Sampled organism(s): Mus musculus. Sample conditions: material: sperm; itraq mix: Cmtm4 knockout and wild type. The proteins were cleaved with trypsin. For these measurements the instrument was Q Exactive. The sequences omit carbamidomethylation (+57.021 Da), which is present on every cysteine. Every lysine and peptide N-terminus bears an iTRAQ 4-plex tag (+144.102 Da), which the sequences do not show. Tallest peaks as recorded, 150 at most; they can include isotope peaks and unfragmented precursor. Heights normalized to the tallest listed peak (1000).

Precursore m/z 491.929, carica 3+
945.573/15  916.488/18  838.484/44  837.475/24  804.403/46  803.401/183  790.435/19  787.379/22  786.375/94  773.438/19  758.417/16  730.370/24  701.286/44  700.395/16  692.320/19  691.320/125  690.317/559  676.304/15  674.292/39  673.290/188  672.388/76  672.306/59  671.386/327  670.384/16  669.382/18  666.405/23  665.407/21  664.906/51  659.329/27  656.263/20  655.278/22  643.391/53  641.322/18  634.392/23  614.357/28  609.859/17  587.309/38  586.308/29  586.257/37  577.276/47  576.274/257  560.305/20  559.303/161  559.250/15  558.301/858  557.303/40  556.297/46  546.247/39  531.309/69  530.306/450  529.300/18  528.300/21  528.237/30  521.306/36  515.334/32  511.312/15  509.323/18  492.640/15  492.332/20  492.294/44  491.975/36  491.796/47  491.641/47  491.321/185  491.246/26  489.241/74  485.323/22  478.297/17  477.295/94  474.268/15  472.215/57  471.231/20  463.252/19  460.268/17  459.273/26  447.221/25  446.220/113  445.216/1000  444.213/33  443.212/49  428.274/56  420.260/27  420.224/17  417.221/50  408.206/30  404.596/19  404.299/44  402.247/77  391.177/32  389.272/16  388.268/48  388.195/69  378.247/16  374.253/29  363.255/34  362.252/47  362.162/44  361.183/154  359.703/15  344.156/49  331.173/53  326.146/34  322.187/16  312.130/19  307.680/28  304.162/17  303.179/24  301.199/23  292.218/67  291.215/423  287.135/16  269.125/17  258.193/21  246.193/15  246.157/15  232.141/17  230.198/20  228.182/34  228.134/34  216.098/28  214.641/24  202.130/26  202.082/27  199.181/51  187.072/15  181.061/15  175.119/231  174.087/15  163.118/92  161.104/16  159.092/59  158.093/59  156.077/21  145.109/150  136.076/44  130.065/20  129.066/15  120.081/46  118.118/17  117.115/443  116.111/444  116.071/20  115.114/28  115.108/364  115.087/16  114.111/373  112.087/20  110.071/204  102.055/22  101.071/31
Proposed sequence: GEGGILINSQGER, 99%
Intensity explained: 68%
Backbone bonds with an ion: 12 of 12
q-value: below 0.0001
Source protein: Succinate dehydrogenase [ubiquinone] flavoprotein subunit, mitochondrial (Sdha, Q8K2B3)
Protein positions: 313-325
Taxon: Mus musculus
Precursor neutral mass: 1472.765 Da
Peak annotations: immonium Q = 101.07 | immonium E = 102.06 | immonium R-NH3 = 112.09 | tag reporter = 114.11 | tag reporter = 115.11 | tag reporter = 115.11 | tag reporter = 116.11 | tag reporter = 117.12 | tag reporter iso1 = 118.12 | tag ion = 145.11 | y1-NH3 = 158.09 | int NS-CO = 174.09 | y1 = 175.12 | int EG = 187.07 | int NS = 202.08 | b1 = 202.13 | int SQ = 216.10 | int IN = 228.13 | y2-NH3 = 287.14 | a2 = 303.18 | y2 = 304.16 | b2 = 331.17 | y3-NH3 = 344.16 | y3 = 361.18 | b3 = 388.20 | a4 = 417.22 | b4 = 445.22 | b4 iso1 = 446.22 | b4 iso2 = 447.22 | y4-H2O = 471.23 | y4-NH3 = 472.22 | y4 = 489.24 | a5 = 530.31 | a5 iso1 = 531.31 | b5 = 558.30 | y5-NH3 = 559.25 | b5 iso1 = 559.30 | b5 iso2 = 560.31 | y5 = 576.27 | y5 iso1 = 577.28 | a6 = 643.39 | b6 = 671.39 | y6-H2O = 672.31 | b6 iso1 = 672.39 | y6-NH3 = 673.29 | y6-NH3 iso1 = 674.29 | y6 = 690.32 | y6 iso1 = 691.32 | y6 iso2 = 692.32 | y7-NH3 = 786.38 | y7-NH3 iso1 = 787.38 | y7 = 803.40 | y7 iso1 = 804.40 | y8 = 916.49